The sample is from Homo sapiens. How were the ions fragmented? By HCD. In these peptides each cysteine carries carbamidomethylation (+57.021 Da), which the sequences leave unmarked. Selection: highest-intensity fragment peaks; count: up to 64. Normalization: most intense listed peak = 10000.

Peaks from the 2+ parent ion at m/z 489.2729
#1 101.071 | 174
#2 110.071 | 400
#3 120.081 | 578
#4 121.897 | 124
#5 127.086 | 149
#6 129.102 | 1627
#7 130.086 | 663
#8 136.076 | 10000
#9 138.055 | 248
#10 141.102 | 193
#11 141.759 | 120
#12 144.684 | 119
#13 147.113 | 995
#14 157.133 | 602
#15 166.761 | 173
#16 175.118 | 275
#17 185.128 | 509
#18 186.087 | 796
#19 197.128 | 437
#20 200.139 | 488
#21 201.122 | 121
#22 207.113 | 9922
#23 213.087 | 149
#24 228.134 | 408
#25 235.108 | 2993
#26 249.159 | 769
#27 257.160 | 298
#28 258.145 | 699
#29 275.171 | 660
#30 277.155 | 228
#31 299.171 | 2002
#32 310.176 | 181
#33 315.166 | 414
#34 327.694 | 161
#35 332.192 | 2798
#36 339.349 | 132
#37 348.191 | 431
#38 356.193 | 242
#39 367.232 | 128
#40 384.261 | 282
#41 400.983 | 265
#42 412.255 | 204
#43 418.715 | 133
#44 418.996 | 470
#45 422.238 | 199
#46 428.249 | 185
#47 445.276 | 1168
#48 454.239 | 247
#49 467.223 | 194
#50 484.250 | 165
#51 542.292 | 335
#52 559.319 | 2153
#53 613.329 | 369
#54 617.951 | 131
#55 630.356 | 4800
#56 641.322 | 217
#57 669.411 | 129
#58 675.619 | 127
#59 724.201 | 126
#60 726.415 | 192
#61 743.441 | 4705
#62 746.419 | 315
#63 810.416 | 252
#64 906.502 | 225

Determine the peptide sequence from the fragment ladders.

Precursor at m/z 489.2729 and 2+, hence neutral mass 976.531 Da.

y ladder, read from the C-terminal end, beginning with water plus a proton (19.018):
y1 147.113: +128.095 = K
y2 275.171: +128.058 = Q
y3 332.192: +57.021 = G
y4 445.276: +113.084 = L/I
y5 559.319: +114.043 = N
y6 630.356: +71.037 = A
y7 743.441: +113.085 = L/I
y8 906.502: +163.061 = Y
Step from the final y ion to the whole peptide (MH+): 71.04 = A

The b series goes from the N-terminus, and its starting value is a proton (1.007):
b2 235.108: +234.101 = tentatively A + Y, or F + S, or H + P, order unknown
b3 348.191: +113.083 = L/I

With a calculated mass of 976.534 Da, AYLANIGQK is the matched peptide. These steps cannot tell L from I.

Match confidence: 0.99
Fragment matches:
mz,ion
147.113,y1+
275.171,y2+
332.192,y3+
445.276,y4+
559.319,y5+
630.356,y6+
743.441,y7+
906.502,y8+
235.108,b2+
348.191,b3+
129.102,y1-H2O+
130.086,y1-NH3+
257.160,y2-H2O+
258.145,y2-NH3+
315.166,y3-NH3+
428.249,y4-NH3+
542.292,y5-NH3+
613.329,y6-NH3+
726.415,y7-NH3+
207.113,a2+
157.133,int LA-CO
185.128,int LA
186.087,int AN
200.139,int NI-CO
228.134,int NI
249.159,int YL-CO
277.155,int YL
299.171,int LAN
356.193,int ANIG
412.255,int LANI
101.071,immonium Q
136.076,immonium Y